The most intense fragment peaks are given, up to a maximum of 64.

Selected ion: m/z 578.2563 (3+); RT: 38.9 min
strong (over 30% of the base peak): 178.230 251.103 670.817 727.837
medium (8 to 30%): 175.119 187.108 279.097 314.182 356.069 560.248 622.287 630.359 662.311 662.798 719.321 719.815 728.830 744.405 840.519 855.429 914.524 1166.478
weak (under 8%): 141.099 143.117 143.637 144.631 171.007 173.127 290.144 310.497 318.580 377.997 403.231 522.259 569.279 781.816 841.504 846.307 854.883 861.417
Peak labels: 175.119 y(1) +R | 290.144 y(2) +D | 403.231 y(3) +L | 630.359 y(5) +NL | 744.405 y(6) +N | 622.287 y(10) 2+ | 670.817 y(11) 2+ +P | 727.837 y(12) 2+ +N | 279.097 b(2) +DY | 662.311 y(11)-NH3 2+ | 719.321 y(12)-NH3 2+ | 251.103 a(2)
Proposed peptides:
1. DYNPAENYNNLLDR and a sodium ion in place of a proton (+21.982 Da), position not fixed by the fragments | good, 90%
Precursor neutral mass: 1731.747 Da

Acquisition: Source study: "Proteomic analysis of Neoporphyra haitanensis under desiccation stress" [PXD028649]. Biological source: Pyropia haitanensis. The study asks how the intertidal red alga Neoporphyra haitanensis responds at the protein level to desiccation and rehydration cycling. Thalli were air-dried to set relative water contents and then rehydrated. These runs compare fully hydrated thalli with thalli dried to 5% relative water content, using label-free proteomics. Digest: trypsin. The fragmentation method was HCD, and the measurements were made on Orbitrap Fusion Lumos.